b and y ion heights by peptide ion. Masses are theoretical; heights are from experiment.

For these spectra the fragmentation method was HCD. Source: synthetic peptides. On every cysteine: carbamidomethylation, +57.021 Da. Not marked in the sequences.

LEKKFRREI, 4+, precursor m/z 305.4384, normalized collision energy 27
243.134 2 b2
287.177 3 y4++
360.711 26 y5++
363.217 100 b8+++
369.221 11 y8+++
417.246 4 y3
424.759 59 y6++
488.806 16 y7++

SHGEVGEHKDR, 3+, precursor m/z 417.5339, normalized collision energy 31
175.119 36 y1
225.098 74 b2
278.154 39 y4++
290.146 17 y2
371.186 26 y6++
418.241 35 y3
420.720 35 y7++
513.752 100 y9++
555.300 23 y4
741.364 26 y6
840.432 13 y7

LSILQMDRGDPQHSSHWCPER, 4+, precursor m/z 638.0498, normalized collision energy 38
175.119 100 y1
201.123 67 b2
401.214 43 y3
442.695 17 y6++
561.245 47 y4
598.257 29 y9++
708.303 7 y17+++
710.812 34 y11++
747.324 66 y5
971.415 44 y7
997.921 7 y16++
1014.540 11 b9
1058.447 54 y8
1118.492 11 y18++
1129.567 10 b10
1195.506 24 y9
1420.618 14 y11

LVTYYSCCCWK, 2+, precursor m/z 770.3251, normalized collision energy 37
147.113 19 y1
213.160 100 b2
314.207 31 b3
333.192 35 y2
493.223 57 y3
653.253 54 y4
813.284 38 y5
900.316 99 y6
1063.379 58 y7
1226.443 18 y8
1327.490 7 y9

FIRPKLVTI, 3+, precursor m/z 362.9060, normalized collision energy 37
132.102 95 y1
261.160 20 b2
378.250 32 b6++
413.779 38 y7++
417.261 100 b3
514.314 9 b4
573.397 7 y5
642.409 88 b5
755.493 31 b6
826.551 9 y7

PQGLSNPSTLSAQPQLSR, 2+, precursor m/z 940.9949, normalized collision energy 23
175.119 8 y1
226.119 18 b2
262.151 12 y2
283.140 9 b3
375.235 4 y3
396.224 30 b4
483.256 17 b5
597.299 61 b6
600.346 84 y5
728.405 23 y6
781.384 3 b8
799.442 19 y7
828.439 19 y16++
882.432 9 b9
886.474 57 y8
892.469 12 y17++
995.516 28 b10
999.558 17 y9
1082.548 11 b11
1100.606 9 y10
1153.585 9 b12
1187.638 9 y11
1281.643 36 b13
1284.691 100 y12
1398.734 18 y13
1506.755 4 b15
1655.871 11 y16

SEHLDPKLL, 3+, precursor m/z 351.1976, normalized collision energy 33
132.102 51 y1
177.574 6 b3++
217.082 6 b2
235.670 11 y4++
245.186 22 y2
291.630 7 b5++
354.141 100 b3
373.281 32 y3
467.225 18 b4
470.334 57 y4
582.252 42 b5
585.361 3 y5

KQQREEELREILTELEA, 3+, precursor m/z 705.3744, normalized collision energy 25
219.098 11 y2
332.182 6 y3
400.206 1 b6++
461.224 1 y4
464.728 1 b7++
562.272 1 y5
599.320 1 b9++
663.842 1 b10++
670.363 2 b5
675.356 2 y6
720.384 5 b11++
776.926 12 b12++
827.450 10 b13++
891.971 100 b14++
928.448 1 b7
929.481 1 y15++
948.513 82 b15++
993.511 2 y16++
1013.034 9 b16++

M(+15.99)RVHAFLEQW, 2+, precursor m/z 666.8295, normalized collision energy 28
205.097 34 y1
304.144 3 b2
306.158 16 b5++
333.156 30 y2
379.692 47 b6++
403.212 7 b3
436.234 41 b7++
462.198 5 y3
500.755 82 b8++
540.271 27 b4
564.785 100 b9++
575.282 5 y4
611.308 32 b5
722.351 6 y5
758.377 40 b6
871.461 42 b7
930.447 4 y7
1000.503 68 b8
1029.515 2 y8
1128.562 14 b9

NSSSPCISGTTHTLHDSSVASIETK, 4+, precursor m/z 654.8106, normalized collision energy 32
147.113 38 y1
202.082 65 b2
248.160 42 y2
490.287 9 y4
577.319 23 y5
587.291 15 y11++
624.310 10 y18+++
648.356 29 y6
747.699 100 y21+++
762.886 14 y14++
813.410 26 y15++
834.457 10 y8
892.445 49 y17++
921.489 13 y9
935.961 92 y18++
992.503 50 y19++
1036.516 24 y10
1072.518 40 y20++
1173.575 14 y11

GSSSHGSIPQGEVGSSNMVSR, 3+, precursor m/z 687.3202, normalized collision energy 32
145.061 1 b2
175.119 4 y1
262.151 7 y2
347.171 1 y6++
361.219 6 y3
405.691 3 b9++
456.184 4 b5
468.732 2 y9++
469.720 3 b10++
492.260 4 y4
498.231 10 b11++
513.205 3 b6
562.752 6 b12++
600.237 11 b7
606.303 8 y5
612.286 1 b13++
640.797 1 b14++
674.320 9 y13++
693.335 16 y6
713.321 47 b8
780.367 20 y7
810.374 2 b9
837.388 100 y8
936.457 28 y9
938.433 6 b10
995.454 5 b11
1065.499 4 y10
1122.521 19 y11
1124.497 14 b12
1223.565 1 b13
1250.579 2 y12

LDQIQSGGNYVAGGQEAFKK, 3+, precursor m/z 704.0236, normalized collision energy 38
147.113 10 y1
229.118 28 b2
275.208 19 y2
357.177 69 b3
404.222 1 y7++
422.276 20 y3
432.732 2 y8++
468.251 4 y9++
470.261 9 b4
493.313 19 y4
598.320 4 b5
622.356 11 y5
750.414 2 y6
756.876 3 y15++
807.436 17 y7
864.457 54 y8
913.437 5 b9
935.495 100 y9
1034.563 29 y10
1076.501 4 b10
1197.626 8 y11
1311.669 1 y12
1368.691 1 y13
1425.712 4 y14
1512.744 4 y15

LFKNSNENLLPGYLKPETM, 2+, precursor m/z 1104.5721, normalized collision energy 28
150.058 1 y1
251.106 5 y2
261.160 2 b2
380.149 1 y3
389.255 3 b3
477.201 51 y4
503.298 7 b4
590.330 3 b5
605.296 19 y5
704.373 2 b6
718.380 6 y6
745.886 1 b13++
833.415 5 b7
866.475 2 b15++
881.444 2 y7
915.001 2 b16++
938.465 5 y8
947.458 4 b8
974.496 17 y17++
979.523 7 b17++
1030.047 5 b18++
1035.518 100 y9
1048.030 4 y18++
1060.542 14 b9
1148.602 15 y10
1173.626 52 b10
1261.686 3 y11
1270.679 1 b11
1327.700 2 b12
1375.729 4 y12
1490.764 4 b13
1504.772 2 y13
1603.848 6 b14
1705.847 3 y15
1731.943 11 b15
1819.890 4 y16

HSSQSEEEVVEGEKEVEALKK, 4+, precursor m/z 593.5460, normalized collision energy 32
147.113 22 y1
225.098 10 b2
264.114 3 b5++
275.208 16 y2
312.130 3 b3
388.292 4 y3
393.157 11 b7++
440.189 36 b4
453.589 8 y12+++
457.678 5 b8++
459.329 10 y4
507.212 4 b9++
527.221 25 b5
537.314 3 y9++
565.824 43 y10++
588.372 9 y5
630.346 64 y11++
656.263 37 b6
679.880 100 y12++
687.440 5 y6
729.414 47 y13++
785.306 25 b7
793.935 40 y14++
816.483 10 y7
858.457 42 y15++
914.349 37 b8
922.978 4 y16++
944.578 6 y8
1013.417 10 b9
1130.642 8 y10
1259.684 7 y11
1358.753 3 y12